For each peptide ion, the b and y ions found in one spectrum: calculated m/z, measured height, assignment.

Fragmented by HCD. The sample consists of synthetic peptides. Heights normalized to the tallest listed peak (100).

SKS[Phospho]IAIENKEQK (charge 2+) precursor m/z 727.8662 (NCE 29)
147.1128 (rel. 11) y1;
216.1343 (rel. 100) b2;
275.1714 (rel. 18) y2;
383.1326 (rel. 7) b3;
404.2140 (rel. 11) y3;
532.3090 (rel. 11) y4;
567.2538 (rel. 11) b5;
620.3027 (rel. 26) y10(2+);
646.3519 (rel. 25) y5;
654.8134 (rel. 8) b11(2+);
680.3379 (rel. 9) b6;
684.3502 (rel. 7) y11(2+);
775.3945 (rel. 54) y6;
809.3804 (rel. 5) b7;
888.4785 (rel. 37) y7;
959.5156 (rel. 70) y8;
1072.5997 (rel. 46) y9;
1239.5980 (rel. 19) y10

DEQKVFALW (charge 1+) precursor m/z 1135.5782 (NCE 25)
318.1812 (rel. 3) y2;
373.1354 (rel. 13) b3;
501.2303 (rel. 13) b4;
600.2988 (rel. 49) b5;
635.3552 (rel. 2) y5;
747.3672 (rel. 33) b6;
763.4501 (rel. 4) y6;
818.4043 (rel. 43) b7;
891.5087 (rel. 5) y7;
931.4883 (rel. 100) b8

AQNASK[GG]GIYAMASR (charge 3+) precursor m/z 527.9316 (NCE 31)
175.1190 (rel. 7) y1;
200.1030 (rel. 34) b2;
232.6179 (rel. 3) y4(2+);
262.1510 (rel. 8) y2;
268.1365 (rel. 2) y5(2+);
314.1459 (rel. 9) b3;
333.1881 (rel. 29) y3;
349.6682 (rel. 7) y6(2+);
385.1830 (rel. 12) b4;
386.1908 (rel. 2) b7(2+);
464.2286 (rel. 61) y4;
472.2150 (rel. 3) b5;
535.2657 (rel. 85) y5;
555.7899 (rel. 7) y9(2+);
599.3058 (rel. 11) y10(2+);
634.8244 (rel. 9) y11(2+);
691.8459 (rel. 9) y12(2+);
698.3290 (rel. 100) y6;
714.3529 (rel. 2) b6;
771.3744 (rel. 10) b7;
811.4131 (rel. 8) y7;
868.4346 (rel. 43) y8;
884.4584 (rel. 13) b8;
1110.5724 (rel. 4) y9;
1118.5588 (rel. 1) b10;
1197.6045 (rel. 3) y10

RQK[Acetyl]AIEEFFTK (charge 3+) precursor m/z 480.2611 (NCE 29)
147.1128 (rel. 9) y1;
228.1399 (rel. 63) b3(2+);
248.1605 (rel. 19) y2;
263.6584 (rel. 18) b4(2+);
285.1670 (rel. 4) b2;
395.2289 (rel. 16) y3;
455.2725 (rel. 49) b3;
526.3096 (rel. 100) b4;
542.2973 (rel. 20) y4;
639.3937 (rel. 25) b5;
671.3399 (rel. 24) y5;
768.4363 (rel. 7) b6;
800.3825 (rel. 60) y6;
897.4789 (rel. 4) b7;
913.4666 (rel. 18) y7;
984.5037 (rel. 3) y8

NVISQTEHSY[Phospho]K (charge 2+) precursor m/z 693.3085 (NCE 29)
147.1128 (rel. 7) y1;
214.1186 (rel. 73) b2;
327.2027 (rel. 23) b3;
390.1425 (rel. 3) y2;
414.2347 (rel. 2) b4;
477.1745 (rel. 14) y3;
530.2108 (rel. 13) y8(2+);
586.7528 (rel. 59) y9(2+);
614.2334 (rel. 11) y4;
636.2870 (rel. 6) y10(2+);
743.2760 (rel. 3) y5;
844.3237 (rel. 15) y6;
909.4424 (rel. 3) b8;
1059.4143 (rel. 100) y8;
1172.4983 (rel. 69) y9

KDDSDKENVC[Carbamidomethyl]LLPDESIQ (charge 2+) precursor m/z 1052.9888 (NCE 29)
147.0764 (rel. 23) y1;
244.1292 (rel. 3) b2;
260.1605 (rel. 13) y2;
347.1925 (rel. 3) y3;
359.1561 (rel. 7) b3;
446.1881 (rel. 3) b4;
476.2351 (rel. 4) y4;
561.2151 (rel. 8) b5;
596.2510 (rel. 2) b10(2+);
652.7930 (rel. 6) b11(2+);
688.3148 (rel. 100) y6;
689.3101 (rel. 21) b6;
709.3350 (rel. 10) b12(2+);
757.8614 (rel. 1) b13(2+);
801.3989 (rel. 21) y7;
815.3749 (rel. 6) b14(2+);
818.3527 (rel. 5) b7;
879.8962 (rel. 6) b15(2+);
923.4122 (rel. 15) b16(2+);
932.3956 (rel. 6) b8;
979.9542 (rel. 10) b17(2+);
1031.4640 (rel. 22) b9;
1074.5135 (rel. 4) y9;
1191.4946 (rel. 6) b10;
1304.5787 (rel. 13) b11;
1417.6627 (rel. 42) b12

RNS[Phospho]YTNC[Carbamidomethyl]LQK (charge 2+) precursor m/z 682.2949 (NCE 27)
147.1128 (rel. 85) y1;
271.1513 (rel. 56) b2;
275.1714 (rel. 74) y2;
388.2554 (rel. 31) y3;
408.6555 (rel. 9) b6(2+);
438.1497 (rel. 21) b3;
488.6708 (rel. 49) b7(2+);
545.2128 (rel. 10) b8(2+);
548.2861 (rel. 29) y4;
662.3290 (rel. 25) y5;
702.2607 (rel. 19) b5;
763.3767 (rel. 33) y6;
816.3036 (rel. 40) b6;
926.4400 (rel. 100) y7;
976.3342 (rel. 73) b7;
1089.4183 (rel. 88) b8;
1093.4384 (rel. 22) y8;
1217.4769 (rel. 86) b9

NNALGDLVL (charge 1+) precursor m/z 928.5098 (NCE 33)
229.0931 (rel. 65) b2;
231.1703 (rel. 2) y2;
300.1302 (rel. 100) b3;
413.2143 (rel. 22) b4;
585.2627 (rel. 23) b6;
698.3468 (rel. 10) b7;
797.4152 (rel. 4) b8

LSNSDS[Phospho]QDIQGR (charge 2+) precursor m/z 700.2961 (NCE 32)
175.1190 (rel. 37) y1;
201.1234 (rel. 34) b2;
232.1404 (rel. 84) y2;
315.1663 (rel. 10) b3;
360.1990 (rel. 100) y3;
473.2831 (rel. 58) y4;
588.3100 (rel. 64) y5;
716.3686 (rel. 19) y6;
883.3669 (rel. 31) y7;
998.3939 (rel. 11) y8;
1085.4259 (rel. 32) y9;
1199.4689 (rel. 24) y10

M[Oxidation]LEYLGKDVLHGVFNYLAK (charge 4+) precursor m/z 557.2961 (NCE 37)
147.1128 (rel. 98) y1;
218.1499 (rel. 100) y2;
261.1267 (rel. 26) b2;
331.2340 (rel. 44) y3;
390.1693 (rel. 25) b3;
494.2973 (rel. 37) y4;
524.7823 (rel. 50) y9(2+);
558.6506 (rel. 7) y15(3+);
589.8099 (rel. 8) b10(2+);
608.3402 (rel. 34) y5;
658.3394 (rel. 14) b11(2+);
688.3721 (rel. 31) y12(2+);
752.4196 (rel. 11) y13(2+);
755.4086 (rel. 96) y6;
780.9303 (rel. 43) y14(2+);
837.4723 (rel. 18) y15(2+);
854.4771 (rel. 24) y7;
866.9400 (rel. 7) b15(2+);
911.4985 (rel. 99) y8;
966.4601 (rel. 7) b8;
1048.5575 (rel. 36) y9;
1161.6415 (rel. 15) y10;
1178.6125 (rel. 9) b10;
1260.7100 (rel. 7) y11

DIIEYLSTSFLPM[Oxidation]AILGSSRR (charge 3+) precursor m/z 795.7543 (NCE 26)
175.1190 (rel. 2) y1;
229.1183 (rel. 24) b2;
342.2024 (rel. 18) b3;
471.2449 (rel. 19) b4;
552.3032 (rel. 6) y10(2+);
608.8452 (rel. 3) y11(2+);
634.3083 (rel. 14) b5;
682.3794 (rel. 15) y12(2+);
725.8954 (rel. 21) y13(2+);
747.3923 (rel. 6) b6;
776.4193 (rel. 31) y14(2+);
819.9352 (rel. 100) y15(2+);
834.4244 (rel. 2) b7;
876.4773 (rel. 67) y16(2+);
958.0089 (rel. 71) y17(2+);
1022.5302 (rel. 65) y18(2+);
1079.0723 (rel. 25) y19(2+)